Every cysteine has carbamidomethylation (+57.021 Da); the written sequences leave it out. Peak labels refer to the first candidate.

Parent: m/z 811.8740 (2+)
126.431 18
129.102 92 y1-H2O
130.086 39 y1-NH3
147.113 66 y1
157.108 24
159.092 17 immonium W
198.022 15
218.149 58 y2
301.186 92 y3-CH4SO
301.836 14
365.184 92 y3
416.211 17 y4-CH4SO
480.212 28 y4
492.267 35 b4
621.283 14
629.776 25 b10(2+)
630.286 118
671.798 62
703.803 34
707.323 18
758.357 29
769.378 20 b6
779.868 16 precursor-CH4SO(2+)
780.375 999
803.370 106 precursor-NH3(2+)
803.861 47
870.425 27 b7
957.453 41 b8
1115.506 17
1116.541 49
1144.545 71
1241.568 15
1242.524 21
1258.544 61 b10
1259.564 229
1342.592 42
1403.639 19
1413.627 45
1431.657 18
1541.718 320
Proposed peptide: RPTHYNTSWDM[Oxidation]AK
ID confidence: high, 99%
Chemical formula: C70H103N21O22S
Mass error: +1.7 ppm
Matched intensity: 27%
Bond coverage: 8 of 12
Protein: Alpha-mannosidase (SMACR_00353, A0A8S8ZHH8)
Measured neutral mass: 1621.733 Da
Order taken from the database: R1-H4, Y5-N6

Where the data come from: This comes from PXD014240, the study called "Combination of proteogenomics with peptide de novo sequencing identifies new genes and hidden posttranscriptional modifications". The biological source of the sample is Sordaria macrospora. The sample: strain: R19027 (wild type); genotype: wild type; genome: PRJNA391581; material: mycelium; time: 7 days; medium: BMM liquid medium; method: trypsin digestion, pH 8. The proteins had been digested by trypsin.